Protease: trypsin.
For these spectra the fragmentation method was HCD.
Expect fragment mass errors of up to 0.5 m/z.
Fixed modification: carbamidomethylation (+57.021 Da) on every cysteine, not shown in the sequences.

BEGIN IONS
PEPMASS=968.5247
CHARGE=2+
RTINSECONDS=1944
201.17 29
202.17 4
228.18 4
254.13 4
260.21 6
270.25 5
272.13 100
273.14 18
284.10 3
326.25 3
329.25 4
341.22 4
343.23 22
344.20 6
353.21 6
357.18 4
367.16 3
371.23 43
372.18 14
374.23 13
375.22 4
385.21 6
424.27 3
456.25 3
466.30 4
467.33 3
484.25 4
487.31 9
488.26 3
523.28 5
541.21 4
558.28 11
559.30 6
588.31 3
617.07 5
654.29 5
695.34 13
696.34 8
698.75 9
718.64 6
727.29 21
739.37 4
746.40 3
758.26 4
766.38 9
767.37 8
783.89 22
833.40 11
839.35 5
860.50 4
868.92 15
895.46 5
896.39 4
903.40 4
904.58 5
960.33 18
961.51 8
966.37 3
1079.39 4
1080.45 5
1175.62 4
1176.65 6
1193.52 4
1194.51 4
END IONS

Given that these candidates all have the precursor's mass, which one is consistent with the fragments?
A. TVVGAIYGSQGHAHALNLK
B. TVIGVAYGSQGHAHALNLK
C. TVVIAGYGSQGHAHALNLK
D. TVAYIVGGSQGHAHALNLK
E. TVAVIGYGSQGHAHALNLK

Candidate E. A count of matched b and y ions gives 18 for A, 19 for B, 19 for C, 17 for D and 23 for E.

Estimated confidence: confident, 99%
Ion assignments: 201.17: b2, 254.13: b3-H2O, 260.21: y2, 272.13: b3, 343.23: a4, 353.21: b4-H2O, 357.18: y3-NH3, 371.23: b4, 372.18: b4 iso1, 374.23: y3, 375.22: y3 iso1, 456.25: a5, 466.30: b5-H2O, 484.25: b5, 487.31: y4, 488.26: y4 iso1, 523.28: b6-H2O, 558.28: y5, 588.31: y11²⁺, 695.34: y6, 698.75: y13²⁺, 727.29: y14²⁺, 766.38: y7, 783.89: y15²⁺, 833.40: y16²⁺, 868.92: y17²⁺, 903.40: y8, 1175.62: y11